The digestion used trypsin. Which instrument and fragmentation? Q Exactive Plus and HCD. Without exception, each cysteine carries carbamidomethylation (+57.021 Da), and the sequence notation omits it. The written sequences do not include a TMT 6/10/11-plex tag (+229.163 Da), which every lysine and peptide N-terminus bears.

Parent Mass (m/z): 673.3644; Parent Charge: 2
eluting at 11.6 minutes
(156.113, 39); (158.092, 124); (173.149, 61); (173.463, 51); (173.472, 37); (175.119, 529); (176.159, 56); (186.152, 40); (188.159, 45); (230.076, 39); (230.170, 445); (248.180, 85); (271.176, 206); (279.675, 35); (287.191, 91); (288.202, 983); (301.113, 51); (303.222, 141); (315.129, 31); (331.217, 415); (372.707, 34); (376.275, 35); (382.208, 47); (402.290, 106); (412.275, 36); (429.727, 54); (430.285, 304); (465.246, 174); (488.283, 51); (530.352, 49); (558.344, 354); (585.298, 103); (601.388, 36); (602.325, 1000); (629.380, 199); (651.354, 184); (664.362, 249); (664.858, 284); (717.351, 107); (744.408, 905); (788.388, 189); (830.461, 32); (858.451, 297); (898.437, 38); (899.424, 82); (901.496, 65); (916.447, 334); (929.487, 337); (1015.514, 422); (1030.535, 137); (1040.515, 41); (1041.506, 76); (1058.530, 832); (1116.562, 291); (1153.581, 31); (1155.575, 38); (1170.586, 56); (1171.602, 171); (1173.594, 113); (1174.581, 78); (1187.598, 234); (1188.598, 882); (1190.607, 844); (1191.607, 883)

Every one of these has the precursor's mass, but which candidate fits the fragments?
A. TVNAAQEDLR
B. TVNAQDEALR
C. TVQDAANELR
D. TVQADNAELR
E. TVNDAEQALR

Option D.

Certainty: secure, 99%
What each peak is: y1-NH3 (158.092), y1 (175.119), int. DN (230.076), tag ion (230.170), y2-NH3 (271.176), y2 (288.202), int. ADN (301.113), a1 (303.222), int. QAD (315.129), b1 (331.217), a2 (402.290), b2-H2O (412.275), b2 (430.285), y4 (488.283), a3 (530.352), b3 (558.344), y5-NH3 (585.298), a4 (601.388), y5 (602.325), b4 (629.380), precursor-H2O++ (664.362), precursor-NH3++ (664.858), y6 (717.351), b5 (744.408), y7 (788.388), b6 (858.451), y8-H2O (898.437), y8-NH3 (899.424), a7 (901.496), y8 (916.447), b7 (929.487), y9 (1015.514), a8 (1030.535), b8-H2O (1040.515), b8-NH3 (1041.506), b8 (1058.530), b9 (1171.602)